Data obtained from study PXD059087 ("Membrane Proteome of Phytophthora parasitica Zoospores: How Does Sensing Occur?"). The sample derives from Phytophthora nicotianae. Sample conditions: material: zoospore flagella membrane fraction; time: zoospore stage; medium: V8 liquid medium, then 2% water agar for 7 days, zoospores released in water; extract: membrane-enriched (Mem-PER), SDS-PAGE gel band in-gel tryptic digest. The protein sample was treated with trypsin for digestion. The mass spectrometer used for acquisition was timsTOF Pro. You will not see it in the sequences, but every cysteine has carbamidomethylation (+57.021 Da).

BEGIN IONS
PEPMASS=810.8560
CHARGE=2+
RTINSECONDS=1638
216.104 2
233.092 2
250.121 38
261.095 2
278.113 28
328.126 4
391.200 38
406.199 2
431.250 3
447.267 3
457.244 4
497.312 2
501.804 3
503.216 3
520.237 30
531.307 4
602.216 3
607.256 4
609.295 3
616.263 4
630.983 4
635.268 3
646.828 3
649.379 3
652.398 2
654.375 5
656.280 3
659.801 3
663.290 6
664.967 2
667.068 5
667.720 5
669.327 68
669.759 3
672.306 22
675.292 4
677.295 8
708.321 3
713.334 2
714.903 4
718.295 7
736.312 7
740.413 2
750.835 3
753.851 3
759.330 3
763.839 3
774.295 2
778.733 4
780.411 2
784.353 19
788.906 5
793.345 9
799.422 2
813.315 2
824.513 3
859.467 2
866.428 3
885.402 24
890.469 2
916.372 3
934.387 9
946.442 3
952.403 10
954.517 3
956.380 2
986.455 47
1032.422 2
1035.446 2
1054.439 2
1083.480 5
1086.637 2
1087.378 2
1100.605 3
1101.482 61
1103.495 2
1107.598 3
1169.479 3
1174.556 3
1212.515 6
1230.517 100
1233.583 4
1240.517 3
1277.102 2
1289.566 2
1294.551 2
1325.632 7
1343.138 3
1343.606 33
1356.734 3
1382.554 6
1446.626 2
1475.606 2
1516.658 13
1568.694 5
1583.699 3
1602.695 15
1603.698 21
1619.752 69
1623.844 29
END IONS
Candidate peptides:
  NYIEDTTDPDFYK - 99%
Theoretical neutral mass: 1619.6991 Da | Matched intensity: 61% | Bonds covered: 8 of 12 | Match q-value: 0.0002 | Observed mass: 1619.697 Da | Stretches of unproven order: N1-Y2, P9-D10, F11-K13
Ions assigned: a2 250.12, b2 278.11, b3 391.20, int(YIE) 406.20, y3 457.24, b4-NH3 503.22, b4 520.24, y10-NH3^2 607.26, b5 635.27, y11-H2O^2 663.29, y5 669.33, y11^2 672.31, a6 708.32, b6-H2O 718.30, b6 736.31, y6 784.35, y7 885.40, b8-H2O 934.39, b8 952.40, y8 986.46, b9-NH3 1032.42, y9-H2O 1083.48, y9 1101.48, y10-H2O 1212.52, y10 1230.52, y11 1343.61